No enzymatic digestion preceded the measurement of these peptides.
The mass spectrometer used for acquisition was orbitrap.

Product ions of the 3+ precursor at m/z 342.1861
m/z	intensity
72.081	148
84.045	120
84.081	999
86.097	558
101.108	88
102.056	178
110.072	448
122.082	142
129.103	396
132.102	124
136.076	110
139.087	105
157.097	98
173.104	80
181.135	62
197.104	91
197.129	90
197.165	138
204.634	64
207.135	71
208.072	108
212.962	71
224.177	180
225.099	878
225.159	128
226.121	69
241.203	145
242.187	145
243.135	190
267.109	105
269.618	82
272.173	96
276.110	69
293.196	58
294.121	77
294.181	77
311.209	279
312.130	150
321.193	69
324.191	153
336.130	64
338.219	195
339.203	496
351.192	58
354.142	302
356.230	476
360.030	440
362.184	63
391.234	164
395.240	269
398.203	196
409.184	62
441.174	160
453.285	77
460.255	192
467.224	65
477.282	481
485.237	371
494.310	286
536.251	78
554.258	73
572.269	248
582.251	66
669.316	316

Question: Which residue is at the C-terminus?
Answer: Leucine or isoleucine, symbol L/I.

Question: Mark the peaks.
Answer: 132.102 -> y1 +L; 398.203 -> y3 +HE; 485.237 -> y4 +S; 572.269 -> y5 +S; 669.316 -> y6 +P; 242.187 -> b2 +KL; 356.230 -> b3 +N; 453.285 -> b4 +P; 243.135 -> y2-H2O; 467.224 -> y4-H2O; 554.258 -> y5-H2O; 224.177 -> b2-H2O; 225.159 -> b2-NH3; 338.219 -> b3-H2O; 339.203 -> b3-NH3; 101.108 -> a1; 294.121 -> int(SSH-H2O); 312.130 -> int(SSH); 336.130 -> int(SHE-H2O); 354.142 -> int(SHE); 409.184 -> int(PSSH); 441.174 -> int(SSHE); 84.045 -> immonium E-H2O; 84.081 -> immonium K-NH3; 86.097 -> immonium L/I; 102.056 -> immonium E; 110.072 -> immonium H

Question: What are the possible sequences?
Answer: KLNPSSHEL (99%)

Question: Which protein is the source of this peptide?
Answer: Zinc finger protein ZIC 1 (ZIC1, Q15915), residues 48 to 56.

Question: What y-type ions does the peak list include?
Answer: y1, y3, y4, y5 and y6.